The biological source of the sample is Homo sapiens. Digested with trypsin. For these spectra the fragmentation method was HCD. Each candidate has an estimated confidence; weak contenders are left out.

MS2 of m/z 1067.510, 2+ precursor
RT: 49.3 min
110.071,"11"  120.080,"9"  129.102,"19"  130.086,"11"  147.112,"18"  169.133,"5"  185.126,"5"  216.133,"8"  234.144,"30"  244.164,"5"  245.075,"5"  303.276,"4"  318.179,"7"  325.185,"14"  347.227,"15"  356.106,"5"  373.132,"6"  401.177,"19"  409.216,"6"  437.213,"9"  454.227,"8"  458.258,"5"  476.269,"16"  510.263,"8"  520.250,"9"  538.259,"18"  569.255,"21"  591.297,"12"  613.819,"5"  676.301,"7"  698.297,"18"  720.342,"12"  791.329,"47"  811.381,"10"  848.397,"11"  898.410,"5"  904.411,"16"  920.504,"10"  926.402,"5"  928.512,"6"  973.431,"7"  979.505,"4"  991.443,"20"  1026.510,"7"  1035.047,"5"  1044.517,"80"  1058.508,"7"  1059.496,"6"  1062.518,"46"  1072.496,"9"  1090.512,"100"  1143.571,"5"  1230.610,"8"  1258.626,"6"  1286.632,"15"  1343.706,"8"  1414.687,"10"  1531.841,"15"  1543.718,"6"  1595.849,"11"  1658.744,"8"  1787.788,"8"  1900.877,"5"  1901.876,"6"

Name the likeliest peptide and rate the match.
REDFQDISVPVQEDELSK
ID confidence: 90%

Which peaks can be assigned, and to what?
1090.512	b9
1044.517	y9
791.329	b6
1062.518	a9
234.144	y2
569.255	internal PVQED
991.443	b8
129.102	y1-18
401.177	b3
698.297	internal PVQEDE
147.112	y1
476.269	y4
904.411	b7
1286.632	b11
347.227	y3
325.185	internal PVQ
720.342	y6
591.297	y5
130.086	y1-17
848.397	y7
1414.687	b12
120.080	Imm-F
1072.496	b9-18
1343.706	y12
454.227	internal PVQE
216.133	y2-18
1230.610	y11
1658.744	b14
1787.788	b15
973.431	b8-18
676.301	b5
1058.508	prec-18(2+)
1026.510	y9-18
1901.876	b16 isotope
1543.718	b13
373.132	internal QED
245.075	internal ED
1900.877	b16
1143.571	y10
458.258	y4-18

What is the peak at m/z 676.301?
m/z: 676.301 | Ion: b5 | Description: the first 5 residues (REDFQ), charge 1+

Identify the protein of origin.
Ubiquitin carboxyl-terminal hydrolase 1 (USP1, O94782), residues 450 to 467.

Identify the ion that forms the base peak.
The peak at m/z 1090.512 is assigned to b9, which represents the first 9 residues (REDFQDISV), charge 1+.

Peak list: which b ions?
b3, b5, b6, b7, b8, b9, b11, b12, b13, b14, b15 and b16.